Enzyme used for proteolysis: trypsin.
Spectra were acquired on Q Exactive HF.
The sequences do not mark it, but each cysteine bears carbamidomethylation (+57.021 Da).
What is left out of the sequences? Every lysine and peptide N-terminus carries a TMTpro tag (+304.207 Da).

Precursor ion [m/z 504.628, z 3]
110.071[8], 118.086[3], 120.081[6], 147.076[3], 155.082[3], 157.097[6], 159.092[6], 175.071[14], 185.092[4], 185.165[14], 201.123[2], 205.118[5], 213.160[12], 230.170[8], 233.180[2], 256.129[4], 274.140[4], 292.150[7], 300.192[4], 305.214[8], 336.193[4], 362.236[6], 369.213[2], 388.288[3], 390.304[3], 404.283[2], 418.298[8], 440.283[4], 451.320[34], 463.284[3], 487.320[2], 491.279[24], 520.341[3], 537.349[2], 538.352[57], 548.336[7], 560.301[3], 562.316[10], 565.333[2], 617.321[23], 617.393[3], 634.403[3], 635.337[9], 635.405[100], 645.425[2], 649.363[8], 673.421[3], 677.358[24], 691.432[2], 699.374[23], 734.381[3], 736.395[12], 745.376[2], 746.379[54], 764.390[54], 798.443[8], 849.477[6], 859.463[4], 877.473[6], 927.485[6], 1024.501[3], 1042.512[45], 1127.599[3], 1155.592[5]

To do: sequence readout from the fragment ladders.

The uncharged mass of the precursor at m/z 504.628 (3+) is 1510.862 Da.

y series | from C-terminus | start H2O + H+ (19.018):
y1 451.320: +432.302 = K(+304.21)
y2 538.352: +87.032 = S
y3 635.405: +97.053 = P
Gap from the last y ion to MH+: 876.46 = a stretch that the mass alone does not identify

b series | from N-terminus | start H+ (1.007):
b1 362.236: +361.229 = G with the terminal +304.21
b2 491.279: +129.043 = E
b3 677.358: +186.079 = W
b4 764.390: +87.032 = S
b5 877.473: +113.083 = L/I
From the last b ion up to MH+ less water: 616.39 = a stretch that the mass alone does not identify

The spectrum matches GEWSLPSK, whose calculated mass is 1510.864 Da. These steps cannot tell L from I.

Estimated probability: 0.99
Fragment annotation: 157.097 int(PS-CO); 159.092 immonium W; 185.092 int(PS); 201.123 int(SL); 305.214 whole tag; 362.236 b1; 451.320 y1; 463.284 a2; 491.279 b2; 520.341 y2-H2O; 538.352 y2; 617.393 y3-H2O; 635.405 y3; 649.363 a3; 677.358 b3; 736.395 a4; 746.379 b4-H2O; 764.390 b4; 849.477 a5; 859.463 b5-H2O; 877.473 b5